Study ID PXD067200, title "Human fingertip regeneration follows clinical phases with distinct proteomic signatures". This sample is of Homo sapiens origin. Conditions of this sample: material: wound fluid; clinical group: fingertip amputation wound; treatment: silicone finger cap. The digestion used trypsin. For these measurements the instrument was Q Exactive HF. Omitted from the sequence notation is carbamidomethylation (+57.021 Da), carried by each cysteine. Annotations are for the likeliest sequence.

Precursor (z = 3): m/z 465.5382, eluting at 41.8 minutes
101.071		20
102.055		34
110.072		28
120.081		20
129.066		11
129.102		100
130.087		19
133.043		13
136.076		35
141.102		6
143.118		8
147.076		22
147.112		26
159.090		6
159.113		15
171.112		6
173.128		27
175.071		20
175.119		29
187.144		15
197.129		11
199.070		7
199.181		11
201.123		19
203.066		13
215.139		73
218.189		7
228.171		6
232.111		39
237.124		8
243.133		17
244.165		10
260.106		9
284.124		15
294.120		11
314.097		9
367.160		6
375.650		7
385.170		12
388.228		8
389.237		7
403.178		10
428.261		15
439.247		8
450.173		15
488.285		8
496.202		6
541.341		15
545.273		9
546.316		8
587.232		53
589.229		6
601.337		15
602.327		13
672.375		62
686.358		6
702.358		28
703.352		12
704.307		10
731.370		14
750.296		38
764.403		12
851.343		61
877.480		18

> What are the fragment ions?
215.139 = a2, 851.343 = y6, 587.232 = y4, 750.296 = y5, 136.076 = imm Y, 102.055 = imm E, 175.119 = y1, 110.072 = imm H, 243.133 = b2, 450.173 = y3, 133.043 = imm C(cam), 294.120 = y4++, 403.178 = internal DSVT, 375.650 = y5++

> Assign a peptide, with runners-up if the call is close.
LEDSVTYHCS[+27.9949]R (0.90)

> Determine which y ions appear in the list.
y1, y3, y4, y5 and y6.